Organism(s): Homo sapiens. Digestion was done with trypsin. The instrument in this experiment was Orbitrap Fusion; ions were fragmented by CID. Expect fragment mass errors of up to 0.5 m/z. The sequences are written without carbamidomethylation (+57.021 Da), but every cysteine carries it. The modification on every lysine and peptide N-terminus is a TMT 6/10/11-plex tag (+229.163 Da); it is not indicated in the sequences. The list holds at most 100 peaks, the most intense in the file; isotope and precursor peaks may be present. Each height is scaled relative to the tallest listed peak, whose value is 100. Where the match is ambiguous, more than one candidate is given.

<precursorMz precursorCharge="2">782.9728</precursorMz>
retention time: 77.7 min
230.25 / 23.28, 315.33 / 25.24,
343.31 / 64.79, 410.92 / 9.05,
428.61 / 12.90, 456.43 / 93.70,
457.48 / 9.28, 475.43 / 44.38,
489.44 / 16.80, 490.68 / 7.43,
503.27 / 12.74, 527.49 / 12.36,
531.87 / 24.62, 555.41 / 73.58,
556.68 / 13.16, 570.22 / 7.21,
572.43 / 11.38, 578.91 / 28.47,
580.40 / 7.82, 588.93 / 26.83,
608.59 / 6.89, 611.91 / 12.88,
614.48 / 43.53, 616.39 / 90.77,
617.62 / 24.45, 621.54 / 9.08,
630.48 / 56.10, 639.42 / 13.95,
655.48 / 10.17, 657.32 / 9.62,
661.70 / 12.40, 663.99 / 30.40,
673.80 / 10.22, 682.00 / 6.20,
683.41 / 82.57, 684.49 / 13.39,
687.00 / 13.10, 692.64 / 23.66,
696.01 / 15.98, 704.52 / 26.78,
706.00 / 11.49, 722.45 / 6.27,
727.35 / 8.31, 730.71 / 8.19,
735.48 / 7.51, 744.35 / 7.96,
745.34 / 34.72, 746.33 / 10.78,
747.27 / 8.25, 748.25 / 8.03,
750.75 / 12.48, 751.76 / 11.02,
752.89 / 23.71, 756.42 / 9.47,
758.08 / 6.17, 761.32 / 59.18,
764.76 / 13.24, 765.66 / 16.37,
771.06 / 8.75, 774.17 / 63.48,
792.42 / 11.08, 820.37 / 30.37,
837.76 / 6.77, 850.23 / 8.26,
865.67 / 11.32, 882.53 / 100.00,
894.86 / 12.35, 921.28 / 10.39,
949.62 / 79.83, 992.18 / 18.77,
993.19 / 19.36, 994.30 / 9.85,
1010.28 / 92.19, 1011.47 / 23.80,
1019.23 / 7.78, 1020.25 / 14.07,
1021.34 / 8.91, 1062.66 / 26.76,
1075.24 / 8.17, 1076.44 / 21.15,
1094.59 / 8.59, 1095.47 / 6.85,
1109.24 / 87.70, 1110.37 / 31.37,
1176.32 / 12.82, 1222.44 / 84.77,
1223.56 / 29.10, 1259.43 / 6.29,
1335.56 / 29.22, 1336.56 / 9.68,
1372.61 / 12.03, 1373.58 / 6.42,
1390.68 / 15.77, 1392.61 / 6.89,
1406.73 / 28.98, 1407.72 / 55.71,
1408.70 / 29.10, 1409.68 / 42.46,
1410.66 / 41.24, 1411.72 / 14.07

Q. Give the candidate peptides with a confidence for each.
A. LLVQHEINTLR [99%]

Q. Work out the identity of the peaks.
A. [(315.33, "a1"), (343.31, "b1"), (456.43, "b2"), (457.48, "b2 iso1"), (475.43, "b6++"), (503.27, "y4"), (527.49, "a3"), (555.41, "b3"), (611.91, "y10++"), (616.39, "y5"), (655.48, "a4"), (683.41, "b4"), (684.49, "b4 iso1"), (727.35, "y6-H2O"), (745.34, "y6"), (746.33, "y6 iso1"), (774.17, "p-H2O++"), (820.37, "b5"), (882.53, "y7"), (949.62, "b6"), (1010.28, "y8"), (1011.47, "y8 iso1"), (1062.66, "b7"), (1109.24, "y9"), (1110.37, "y9 iso1"), (1222.44, "y10"), (1223.56, "y10 iso1"), (1390.68, "b10")]